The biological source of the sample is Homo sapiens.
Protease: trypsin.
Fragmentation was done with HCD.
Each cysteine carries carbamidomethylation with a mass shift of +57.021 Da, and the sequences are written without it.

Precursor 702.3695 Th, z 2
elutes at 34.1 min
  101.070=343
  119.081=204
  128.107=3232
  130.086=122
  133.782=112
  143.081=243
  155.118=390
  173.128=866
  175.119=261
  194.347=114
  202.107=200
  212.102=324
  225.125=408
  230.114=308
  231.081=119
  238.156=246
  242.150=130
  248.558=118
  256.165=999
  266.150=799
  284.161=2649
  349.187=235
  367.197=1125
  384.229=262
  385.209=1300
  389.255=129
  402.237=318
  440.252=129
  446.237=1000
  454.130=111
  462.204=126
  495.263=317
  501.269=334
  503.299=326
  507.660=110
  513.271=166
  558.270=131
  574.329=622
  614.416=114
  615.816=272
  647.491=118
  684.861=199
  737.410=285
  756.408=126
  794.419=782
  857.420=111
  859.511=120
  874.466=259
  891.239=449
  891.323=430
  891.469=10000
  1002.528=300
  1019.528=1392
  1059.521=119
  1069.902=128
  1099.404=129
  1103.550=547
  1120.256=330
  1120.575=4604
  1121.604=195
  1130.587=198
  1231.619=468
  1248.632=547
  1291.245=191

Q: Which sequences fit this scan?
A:
1. [+42.0106]-IQTQPGYANTLR [0.99]

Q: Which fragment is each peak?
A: 175.119: y1, 389.255: y3, 503.299: y4, 574.329: y5, 794.419: y7, 891.469: y8, 446.237: y8(2+), 1019.528: y9, 1120.575: y10, 1248.632: y11, 284.161: b2, 385.209: b3, 513.271: b4, 501.269: y9-18(2+), 1103.550: y10-17, 1231.619: y11-17, 615.816: y11-18(2+), 266.150: b2-18, 367.197: b3-18, 495.263: b4-18, 128.107: a1, 256.165: a2, 212.102: internal-QT-18, 230.114: internal-QT, 101.070: imm Q

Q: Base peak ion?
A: Assignment for m/z 891.469: y8, i.e. the last 8 residues (PGYANTLR), charge 1+.

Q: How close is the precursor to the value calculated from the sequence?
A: We calculate m/z 702.3675, so the error is +2.8 ppm.

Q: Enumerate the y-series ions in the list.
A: y1, y3, y4, y5, y7, y8, y9, y10 and y11.

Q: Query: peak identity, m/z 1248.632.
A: m/z 1248.632 is labelled y11, which refers to the last 11 residues (QTQPGYANTLR), charge 1+.